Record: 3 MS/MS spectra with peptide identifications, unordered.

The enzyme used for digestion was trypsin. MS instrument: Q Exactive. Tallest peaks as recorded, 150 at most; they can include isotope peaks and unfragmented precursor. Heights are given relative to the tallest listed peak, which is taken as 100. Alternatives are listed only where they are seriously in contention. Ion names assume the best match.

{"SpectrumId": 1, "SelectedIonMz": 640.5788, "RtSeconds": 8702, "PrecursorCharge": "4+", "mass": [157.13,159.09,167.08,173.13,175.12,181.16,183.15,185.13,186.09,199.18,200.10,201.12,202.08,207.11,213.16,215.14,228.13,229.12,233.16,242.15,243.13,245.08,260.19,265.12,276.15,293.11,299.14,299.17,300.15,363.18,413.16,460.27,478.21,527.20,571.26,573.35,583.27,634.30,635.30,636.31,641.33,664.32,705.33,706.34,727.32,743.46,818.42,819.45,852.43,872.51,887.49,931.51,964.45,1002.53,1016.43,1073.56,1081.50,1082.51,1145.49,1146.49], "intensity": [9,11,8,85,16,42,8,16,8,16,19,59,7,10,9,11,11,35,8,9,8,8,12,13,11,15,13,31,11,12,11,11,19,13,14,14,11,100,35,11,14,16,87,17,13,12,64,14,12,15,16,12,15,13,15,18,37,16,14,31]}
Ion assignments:
- 634.30: y6
- 705.33: y7
- 173.13: a2
- 818.42: y8
- 201.12: b2
- 635.30: y6+i
- 299.17: int(AVQ)
- 478.21: y4
- 200.10: int(QA)
- 706.34: y7+i
- 185.13: int(AI)
- 1002.53: y10
- 727.32: b7
- 363.18: y3
- 931.51: y9
- 636.31: y6+2i
- 300.15: int(EAV)
- 413.16: int(PDEA)
- 228.13: int(IN)
- 276.15: y2
- 583.27: int(PDEAVA)
- 157.13: int(AI-CO)
- 242.15: int(AVA)
- 245.08: int(DE)
Rank 1: SINPDEAVAYGAAVQAAILAGVDSEK - 0.90

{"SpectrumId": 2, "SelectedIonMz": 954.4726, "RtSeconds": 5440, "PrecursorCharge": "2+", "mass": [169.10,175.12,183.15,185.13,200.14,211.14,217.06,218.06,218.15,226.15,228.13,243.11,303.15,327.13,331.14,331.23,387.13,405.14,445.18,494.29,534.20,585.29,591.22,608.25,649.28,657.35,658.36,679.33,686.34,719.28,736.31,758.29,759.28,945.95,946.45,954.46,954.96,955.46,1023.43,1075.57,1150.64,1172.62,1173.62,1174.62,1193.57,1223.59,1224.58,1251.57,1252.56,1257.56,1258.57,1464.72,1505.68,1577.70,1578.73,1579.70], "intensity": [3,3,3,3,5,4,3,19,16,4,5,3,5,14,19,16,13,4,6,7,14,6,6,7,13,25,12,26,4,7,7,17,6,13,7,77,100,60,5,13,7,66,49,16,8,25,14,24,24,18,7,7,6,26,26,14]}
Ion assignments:
- 954.96: p^2+i
- 954.46: p^2
- 1172.62: y12
- 955.46: p^2+2i
- 1173.62: y12+i
- 1577.70: b15
- 657.35: y7
- 1251.57: b11
- 218.06: b2
- 331.14: b3
- 1174.62: y12+2i
- 218.15: y2
- 331.23: y3
- 327.13: int(PGGD)
- 945.95: p-NH3^2
- 658.36: y7+i
- 946.45: p-NH3^2+i
- 608.25: b5
- 736.31: b6
- 719.28: b6-NH3
- 591.22: b5-NH3
- 445.18: b4
- 200.14: y2-H2O
- 303.15: a3
- 228.13: int(IN)
- 185.13: int(LA)
- 169.10: int(AP)
Rank 1: C[Carbamidomethyl]GINYQAPTFVPGGDLAK - 0.85 or anything else - 0.15

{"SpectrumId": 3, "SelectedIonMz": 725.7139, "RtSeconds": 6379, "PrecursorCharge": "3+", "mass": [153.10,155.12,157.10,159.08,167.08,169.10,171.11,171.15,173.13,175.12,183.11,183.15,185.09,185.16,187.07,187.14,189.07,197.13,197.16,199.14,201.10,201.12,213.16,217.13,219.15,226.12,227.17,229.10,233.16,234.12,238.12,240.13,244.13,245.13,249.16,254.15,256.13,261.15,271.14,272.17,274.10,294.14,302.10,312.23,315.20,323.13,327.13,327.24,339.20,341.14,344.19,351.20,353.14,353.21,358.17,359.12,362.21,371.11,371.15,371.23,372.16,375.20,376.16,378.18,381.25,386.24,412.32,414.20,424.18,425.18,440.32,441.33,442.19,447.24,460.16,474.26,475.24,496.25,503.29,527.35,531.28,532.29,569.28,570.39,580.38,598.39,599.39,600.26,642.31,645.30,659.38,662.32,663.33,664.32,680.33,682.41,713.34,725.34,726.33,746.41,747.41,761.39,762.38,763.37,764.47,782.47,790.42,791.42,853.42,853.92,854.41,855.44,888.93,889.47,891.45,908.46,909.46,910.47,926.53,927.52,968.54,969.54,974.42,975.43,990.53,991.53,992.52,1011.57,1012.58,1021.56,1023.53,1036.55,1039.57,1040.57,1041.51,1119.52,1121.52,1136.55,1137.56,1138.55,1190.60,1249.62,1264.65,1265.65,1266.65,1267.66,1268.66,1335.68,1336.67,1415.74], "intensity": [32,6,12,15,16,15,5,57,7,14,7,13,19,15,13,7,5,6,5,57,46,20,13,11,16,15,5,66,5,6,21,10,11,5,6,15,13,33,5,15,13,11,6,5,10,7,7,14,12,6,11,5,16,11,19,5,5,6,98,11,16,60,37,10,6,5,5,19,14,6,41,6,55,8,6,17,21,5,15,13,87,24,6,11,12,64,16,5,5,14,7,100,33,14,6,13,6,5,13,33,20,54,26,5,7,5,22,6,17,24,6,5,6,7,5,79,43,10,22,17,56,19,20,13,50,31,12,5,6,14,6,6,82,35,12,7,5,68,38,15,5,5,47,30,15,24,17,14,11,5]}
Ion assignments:
- 662.32: y6
- 371.15: int(PSAD)
- 531.28: y5
- 1039.57: b11
- 908.46: y8
- 1136.55: y10
- 598.39: b6
- 375.20: y3
- 968.54: b10
- 761.39: y7
- 909.46: y8+i
- 440.32: b4
- 1137.56: y10+i
- 376.16: int(PMF)
- 1040.57: b11+i
- 663.33: y6+i
- 261.15: y2
- 1267.66: b13
- 532.29: y5+i
- 475.24: int(PMFV)
- 238.12: int(SAP-H2O)
- 358.17: y3-NH3
- 969.54: b10+i
- 474.26: y4
- 1268.66: b13+i
- 372.16: int(PSAD)+i
- 599.39: b6+i
- 1138.55: y10+2i
- 1021.56: b11-H2O
- 645.30: y6-NH3
- 327.24: b3
- 256.13: int(SAP)
- 274.10: int(SAD)
- 527.35: b5
- 580.38: b6-H2O
- 570.39: a6
- 371.23: int(VISA)
- 244.13: y2-NH3
- 910.47: y8+2i
- 764.47: b8-H2O
- 1119.52: y10-NH3
- 155.12: b3-H2O^2
- 1012.58: a11+i
- 441.33: b4+i
- 412.32: a4
- 782.47: b8
- 271.14: int(GVN)
- 1011.57: a11
- 312.23: int(VVI)
Rank 1: KVVISAPSADAPMFVMGVNNK - 0.99